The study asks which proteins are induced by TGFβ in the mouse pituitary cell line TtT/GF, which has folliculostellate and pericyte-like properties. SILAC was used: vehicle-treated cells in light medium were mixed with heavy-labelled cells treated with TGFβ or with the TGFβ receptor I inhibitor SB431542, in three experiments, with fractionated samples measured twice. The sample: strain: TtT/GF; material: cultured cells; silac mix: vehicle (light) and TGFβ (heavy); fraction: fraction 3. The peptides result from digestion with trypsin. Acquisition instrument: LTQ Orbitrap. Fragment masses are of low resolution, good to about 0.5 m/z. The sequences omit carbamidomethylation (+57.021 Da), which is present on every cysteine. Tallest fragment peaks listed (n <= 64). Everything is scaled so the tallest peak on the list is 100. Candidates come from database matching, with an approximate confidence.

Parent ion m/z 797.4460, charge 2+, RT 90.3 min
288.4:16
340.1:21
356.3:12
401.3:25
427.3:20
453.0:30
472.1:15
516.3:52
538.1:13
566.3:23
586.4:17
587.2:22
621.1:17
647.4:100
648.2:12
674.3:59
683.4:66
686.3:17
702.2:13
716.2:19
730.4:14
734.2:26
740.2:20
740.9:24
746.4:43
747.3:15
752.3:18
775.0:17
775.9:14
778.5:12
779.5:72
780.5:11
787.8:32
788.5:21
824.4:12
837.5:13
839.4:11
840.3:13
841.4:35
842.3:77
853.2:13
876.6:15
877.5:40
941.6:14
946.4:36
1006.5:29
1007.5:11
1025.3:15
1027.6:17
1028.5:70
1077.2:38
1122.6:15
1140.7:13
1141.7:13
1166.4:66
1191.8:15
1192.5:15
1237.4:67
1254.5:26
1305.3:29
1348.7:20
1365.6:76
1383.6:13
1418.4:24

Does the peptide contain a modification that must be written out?
Yes (a heavy SILAC label on K15).

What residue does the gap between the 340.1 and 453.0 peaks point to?
Here the gap is 112.9, a match for leucine or isoleucine (L/I) with its residue mass of 113.1.

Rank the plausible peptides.
- IPELLSVGVVDSMTK[+6.0201] - 0.99

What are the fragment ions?
y4 472.1 | y5 +D 587.2 | y6 +V 686.3 | y8 +GV 842.3 | y9 +V 941.6 | y10 +S 1028.5 | y12 +LL 1254.5 | y13 +E 1383.6 | y14++ +P 740.9 | b3 +IPE 340.1 | b4 +L 453.0 | b5 +L 566.3 | b7 +SV 752.3 | b11 1122.6 | y8-H2O 824.4 | b7-H2O 734.2

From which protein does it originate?
Leukocyte elastase inhibitor A (Serpinb1a, Q9D154), residues 144 to 158.